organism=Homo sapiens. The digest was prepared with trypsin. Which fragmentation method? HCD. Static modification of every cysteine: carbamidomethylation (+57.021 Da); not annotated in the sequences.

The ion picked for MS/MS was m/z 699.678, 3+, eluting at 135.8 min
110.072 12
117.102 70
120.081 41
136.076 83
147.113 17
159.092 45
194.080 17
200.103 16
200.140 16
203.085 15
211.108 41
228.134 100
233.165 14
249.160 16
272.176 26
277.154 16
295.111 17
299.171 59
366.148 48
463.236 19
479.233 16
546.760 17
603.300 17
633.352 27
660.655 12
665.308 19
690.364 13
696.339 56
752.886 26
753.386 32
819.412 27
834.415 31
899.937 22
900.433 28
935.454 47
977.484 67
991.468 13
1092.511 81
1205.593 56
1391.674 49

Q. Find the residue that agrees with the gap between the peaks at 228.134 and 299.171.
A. The step is 71.037; alanine (A) has residue mass 71.037 and matches it.

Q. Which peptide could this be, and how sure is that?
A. VQAMYIWIDGTGEGLRCK
Match probability: 99%
Alternative assignments: nothing close

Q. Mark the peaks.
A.
mz,ion
228.134,b(2)
136.076,Y immonium
1092.511,y(10)
977.484,y(9)
299.171,b(3)
1205.593,y(11)
696.339,y(12)++
1391.674,y(12)
366.148,AMY internal
935.454,y(16)++
159.092,W immonium
211.108,b(2)-NH3
753.386,y(13)++ isotope
834.415,y(14)++
900.433,y(15)++ isotope
819.412,y(7)
633.352,y(5)
752.886,y(13)++
899.937,y(15)++
463.236,YIW internal
603.300,y(11)++
295.111,MY internal
546.760,y(10)++
147.113,y(1)
200.140,a(2)
249.160,YI-CO internal
479.233,AMYI internal
200.103,QA internal
277.154,YI internal
203.085,AM internal

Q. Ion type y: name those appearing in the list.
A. y1, y5, y7, y9, y10, y11, y12, y13, y14, y15 and y16.